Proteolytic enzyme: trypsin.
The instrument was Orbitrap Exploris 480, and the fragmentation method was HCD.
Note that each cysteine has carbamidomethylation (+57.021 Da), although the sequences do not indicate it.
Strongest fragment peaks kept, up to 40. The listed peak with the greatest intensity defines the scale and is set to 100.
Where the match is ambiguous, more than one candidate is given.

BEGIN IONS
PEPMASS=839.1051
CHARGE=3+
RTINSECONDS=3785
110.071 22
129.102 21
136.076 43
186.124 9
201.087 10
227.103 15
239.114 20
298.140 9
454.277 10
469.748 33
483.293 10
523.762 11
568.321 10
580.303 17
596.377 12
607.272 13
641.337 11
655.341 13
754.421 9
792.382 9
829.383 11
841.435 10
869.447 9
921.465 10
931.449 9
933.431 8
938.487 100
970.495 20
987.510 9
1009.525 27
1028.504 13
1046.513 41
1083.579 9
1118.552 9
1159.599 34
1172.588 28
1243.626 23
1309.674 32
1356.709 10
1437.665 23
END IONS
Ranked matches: {"EAEAYKGPSIIIAYAPCINHGLK": 0.99}
Mods: only the fixed ones; Molecular formula: C114H179N29O33S; Mass error: -0.2 ppm; Matched intensity: 66%; Cleavages seen: 11 of 22; Order not shown by the fragments: E1-A2, E3-S9, C17-I18, H20-K23
Explained peaks: 938.487 is y8 | 136.076 is Y immonium | 1046.513 is b10 | 1159.599 is b11 | 469.748 is y8++ | 1172.588 is y10 | 1009.525 is y9 | 1243.626 is y11 | 110.071 is H immonium | 129.102 is y1-H2O | 580.303 is b11++ | 1028.504 is b10-H2O | 523.762 is b10++ | 201.087 is b2 | 921.465 is y8-NH3 | 454.277 is y4 | 568.321 is y5 | 841.435 is y7 | 1356.709 is y12 | 186.124 is KG internal | 933.431 is b9